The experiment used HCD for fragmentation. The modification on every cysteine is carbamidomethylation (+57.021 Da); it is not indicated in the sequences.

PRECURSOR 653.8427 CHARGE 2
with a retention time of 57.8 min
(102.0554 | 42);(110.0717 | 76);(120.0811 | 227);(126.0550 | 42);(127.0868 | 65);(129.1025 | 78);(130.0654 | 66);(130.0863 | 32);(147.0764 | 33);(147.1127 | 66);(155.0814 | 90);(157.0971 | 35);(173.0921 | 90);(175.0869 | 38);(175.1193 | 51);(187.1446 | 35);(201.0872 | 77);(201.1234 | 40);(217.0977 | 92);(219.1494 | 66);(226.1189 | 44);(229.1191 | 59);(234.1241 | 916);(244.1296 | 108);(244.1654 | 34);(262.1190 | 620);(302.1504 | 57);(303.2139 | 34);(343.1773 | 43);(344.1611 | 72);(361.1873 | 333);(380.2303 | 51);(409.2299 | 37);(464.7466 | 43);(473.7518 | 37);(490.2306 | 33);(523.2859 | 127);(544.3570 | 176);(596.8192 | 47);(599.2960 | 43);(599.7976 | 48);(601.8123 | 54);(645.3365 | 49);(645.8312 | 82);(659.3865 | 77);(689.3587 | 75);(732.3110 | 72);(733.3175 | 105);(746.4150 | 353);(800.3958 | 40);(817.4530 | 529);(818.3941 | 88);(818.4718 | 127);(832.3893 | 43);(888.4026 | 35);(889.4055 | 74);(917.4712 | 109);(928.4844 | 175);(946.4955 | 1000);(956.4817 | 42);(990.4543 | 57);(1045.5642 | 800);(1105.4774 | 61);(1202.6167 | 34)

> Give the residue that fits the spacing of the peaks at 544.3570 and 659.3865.
Taking the difference yields 115.0295, in agreement with aspartate (D), residue mass 115.0269.

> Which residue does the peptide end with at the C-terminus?
It is lysine (K).

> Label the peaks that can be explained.
y1 +K at 147.1127, y2 +R at 303.2139, y4 +QI at 544.3570, y5 +D at 659.3865, y6 +S at 746.4150, y7 +A at 817.4530, y7++ at 409.2299, y8 +E at 946.4955, y8++ at 473.7518, y9 +V at 1045.5642, y9++ at 523.2859, y10++ +F at 596.8192, b2 +NF at 262.1190, b3 +V at 361.1873, b4 +E at 490.2306, y1-H2O at 129.1025, y1-NH3 at 130.0863, y8-H2O at 928.4844, y8-H2O++ at 464.7466, b3-H2O at 343.1773, b3-NH3 at 344.1611, a2 at 234.1241, int. EA-CO at 173.0921, int. EA at 201.0872, int. VE-CO at 201.1234, int. VE at 229.1191, immonium E at 102.0554, immonium F at 120.0811

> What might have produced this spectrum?
NFVEASDQIRK
Probability: 0.99

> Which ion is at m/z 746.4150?
Peak at m/z 746.4150, assigned y6: the last 6 residues (SDQIRK), charge 1+.